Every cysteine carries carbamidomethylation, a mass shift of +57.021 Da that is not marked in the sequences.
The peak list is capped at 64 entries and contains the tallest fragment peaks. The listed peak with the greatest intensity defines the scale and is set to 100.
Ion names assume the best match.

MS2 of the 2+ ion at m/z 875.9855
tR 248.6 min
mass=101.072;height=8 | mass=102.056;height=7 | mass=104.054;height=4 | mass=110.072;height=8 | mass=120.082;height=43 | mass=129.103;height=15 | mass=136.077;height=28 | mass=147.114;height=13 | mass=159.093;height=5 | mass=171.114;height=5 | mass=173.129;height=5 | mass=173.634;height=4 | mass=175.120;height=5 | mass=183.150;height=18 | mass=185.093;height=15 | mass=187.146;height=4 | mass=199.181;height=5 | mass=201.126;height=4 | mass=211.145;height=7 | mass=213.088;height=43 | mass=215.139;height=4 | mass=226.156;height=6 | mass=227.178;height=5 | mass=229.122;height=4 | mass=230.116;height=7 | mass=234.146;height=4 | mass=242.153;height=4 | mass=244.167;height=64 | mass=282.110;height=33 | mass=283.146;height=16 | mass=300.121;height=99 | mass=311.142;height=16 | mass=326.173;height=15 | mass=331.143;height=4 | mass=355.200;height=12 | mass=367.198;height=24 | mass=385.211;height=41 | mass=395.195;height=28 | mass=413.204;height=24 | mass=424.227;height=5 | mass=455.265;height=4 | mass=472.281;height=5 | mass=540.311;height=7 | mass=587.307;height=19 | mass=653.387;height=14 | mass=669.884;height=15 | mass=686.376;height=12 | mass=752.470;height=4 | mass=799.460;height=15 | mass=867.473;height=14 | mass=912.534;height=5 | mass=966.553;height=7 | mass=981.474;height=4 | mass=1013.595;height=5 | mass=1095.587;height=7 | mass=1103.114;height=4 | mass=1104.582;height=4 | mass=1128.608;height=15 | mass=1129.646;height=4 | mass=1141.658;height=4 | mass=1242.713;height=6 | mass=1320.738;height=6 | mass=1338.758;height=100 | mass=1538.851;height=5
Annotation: 1338.758 -> y12; 300.121 -> b3; 244.167 -> y2; 213.088 -> b2; 385.211 -> a4; 282.110 -> b3-H2O; 395.195 -> b4-H2O; 413.204 -> b4; 587.307 -> y5; 183.150 -> int LP-CO; 669.884 -> y12++; 129.103 -> y1-H2O; 326.173 -> int PLD; 185.093 -> a2; 799.460 -> y7; 867.473 -> prec-NH3++; 653.387 -> int PLDTLL; 147.114 -> y1; 686.376 -> y6; 355.200 -> y3-H2O; 211.145 -> int LP; 102.056 -> Imm-E; 226.156 -> y2-H2O; 1320.738 -> y12-H2O; 1013.595 -> y9; 472.281 -> y4; 173.129 -> int SL-CO; 227.178 -> int LL; 199.181 -> int LL-CO; 229.122 -> int LD; 187.146 -> int TL-CO; 201.126 -> int SL; 215.139 -> int TL
Rank 1: PDSLPLDTLLVDVEPK
Assignment confidence: confident, 99%
Other possibilities: n/a
Modified residues: none | Molecular formula: C79H131N17O27 | Cleavages seen: 10 of 15 | Organism: Homo sapiens | Neutral mass: 1749.956 Da

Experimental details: Sample origin: Homo sapiens. Recorded for this sample: material: cell line; strain: TYKNU. The method of fragmentation was HCD.